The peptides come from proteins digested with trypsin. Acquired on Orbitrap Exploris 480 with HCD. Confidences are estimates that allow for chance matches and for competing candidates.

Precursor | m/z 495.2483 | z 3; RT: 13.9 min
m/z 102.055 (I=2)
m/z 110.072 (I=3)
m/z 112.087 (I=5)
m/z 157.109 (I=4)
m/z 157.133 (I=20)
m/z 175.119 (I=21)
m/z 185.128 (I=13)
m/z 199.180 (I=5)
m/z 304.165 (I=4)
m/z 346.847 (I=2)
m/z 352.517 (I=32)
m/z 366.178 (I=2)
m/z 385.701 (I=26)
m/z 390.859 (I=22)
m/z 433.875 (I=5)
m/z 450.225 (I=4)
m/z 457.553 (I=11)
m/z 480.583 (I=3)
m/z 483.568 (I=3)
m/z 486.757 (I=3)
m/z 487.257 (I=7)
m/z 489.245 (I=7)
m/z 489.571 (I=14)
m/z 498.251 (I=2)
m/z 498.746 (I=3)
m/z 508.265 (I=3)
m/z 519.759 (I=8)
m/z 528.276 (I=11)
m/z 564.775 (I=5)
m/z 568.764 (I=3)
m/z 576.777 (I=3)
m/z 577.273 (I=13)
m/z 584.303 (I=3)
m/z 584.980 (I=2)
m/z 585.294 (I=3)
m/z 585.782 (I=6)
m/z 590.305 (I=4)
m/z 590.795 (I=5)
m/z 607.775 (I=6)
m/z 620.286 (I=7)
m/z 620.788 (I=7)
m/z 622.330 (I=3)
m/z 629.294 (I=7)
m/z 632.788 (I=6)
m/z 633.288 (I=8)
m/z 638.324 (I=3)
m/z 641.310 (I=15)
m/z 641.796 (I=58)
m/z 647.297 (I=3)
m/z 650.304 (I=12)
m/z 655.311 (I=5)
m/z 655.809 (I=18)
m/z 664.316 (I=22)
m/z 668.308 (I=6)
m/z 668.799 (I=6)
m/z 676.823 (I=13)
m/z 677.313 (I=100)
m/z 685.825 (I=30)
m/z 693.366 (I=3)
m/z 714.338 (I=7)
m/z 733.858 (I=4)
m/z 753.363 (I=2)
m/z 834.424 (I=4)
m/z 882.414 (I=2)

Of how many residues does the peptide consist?
Length: 11 residues.

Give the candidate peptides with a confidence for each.
LAEDREYFRER (prob. 0.99)

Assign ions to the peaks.
102.06 -> imm(E), 112.09 -> imm(R-NH3), 157.11 -> y1-H2O+, 157.13 -> a2+, 175.12 -> y1+, 185.13 -> b2+, 304.17 -> y2+, 385.70 -> y5++, 390.86 -> y8+++, 433.88 -> y9+++, 450.23 -> y6++, 457.55 -> y10+++, 489.25 -> parent-H2O+++, 489.57 -> parent-NH3+++, 519.76 -> y7-NH3++, 528.28 -> y7++, 576.78 -> y8-H2O++, 577.27 -> y8-NH3++, 585.29 -> b5+, 585.78 -> y8++, 590.31 -> y4-NH3+, 590.80 -> b9++, 641.31 -> y9-H2O++, 641.80 -> y9-NH3++, 650.30 -> y9++, 655.31 -> b10++, 676.82 -> y10-H2O++, 677.31 -> y10-NH3++, 685.83 -> y10++, 714.34 -> b6+, 753.36 -> y5-NH3+, 882.41 -> y6-NH3+